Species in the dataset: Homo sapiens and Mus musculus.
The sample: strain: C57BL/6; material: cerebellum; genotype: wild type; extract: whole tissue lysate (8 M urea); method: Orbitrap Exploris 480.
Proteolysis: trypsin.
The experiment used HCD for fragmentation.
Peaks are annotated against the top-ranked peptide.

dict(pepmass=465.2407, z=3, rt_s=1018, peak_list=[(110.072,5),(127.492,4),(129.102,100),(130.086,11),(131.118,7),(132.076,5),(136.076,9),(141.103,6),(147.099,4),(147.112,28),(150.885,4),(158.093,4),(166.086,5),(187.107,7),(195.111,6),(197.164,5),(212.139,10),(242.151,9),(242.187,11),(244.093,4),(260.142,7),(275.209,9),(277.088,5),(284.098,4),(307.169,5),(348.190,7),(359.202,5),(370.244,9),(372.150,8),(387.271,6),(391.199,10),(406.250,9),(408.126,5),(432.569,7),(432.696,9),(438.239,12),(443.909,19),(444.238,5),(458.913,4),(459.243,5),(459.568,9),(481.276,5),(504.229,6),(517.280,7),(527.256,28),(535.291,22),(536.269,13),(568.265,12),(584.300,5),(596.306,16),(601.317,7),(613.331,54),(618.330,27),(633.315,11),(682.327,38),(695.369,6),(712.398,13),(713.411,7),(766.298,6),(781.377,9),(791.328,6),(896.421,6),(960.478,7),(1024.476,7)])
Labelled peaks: 129.102 [y1-H2O], 613.331 [b5], 682.327 [y5], 147.112 [y1], 618.330 [y5-CH4SO], 535.291 [y4], 443.909 [parent-CH4SO³⁺], 596.306 [b5-NH3], 712.398 [b6], 568.265 [y9-NH3²⁺], 242.187 [b2], 633.315 [y10²⁺], 130.086 [y1-NH3], 391.199 [y6²⁺], 406.250 [y3], 275.209 [y2], 242.151 [internal LQ], 459.568 [parent-NH3³⁺], 370.244 [b3], 372.150 [internal QQD], 260.142 [internal MK], 1024.476 [y8], 517.280 [y4-H2O], 348.190 [b6-NH3²⁺], 960.478 [y8-CH4SO], 601.317 [y10-CH4SO²⁺], 504.229 [y8-NH3²⁺], 695.369 [b6-NH3], 896.421 [y7], 459.243 [parent-H2O³⁺], 359.202 [y6-CH4SO²⁺], 277.088 [internal M(+15.99)E], 307.169 [b5²⁺], 481.276 [b4-NH3], 408.126 [internal M(+15.99)EM], 244.093 [internal QD]
Peptide matches:
  KLQQDVM(+15.99)EMKK - very likely
Mods: oxidation on M7; Molecular formula: C58H104N16O19S2; Calculated monoisotopic mass: 1392.7105 Da; Precursor mass error: -7.3 ppm; Intensity explained: 72%; Backbone bonds with an ion: 10 of 10; Measured neutral mass: 1392.700 Da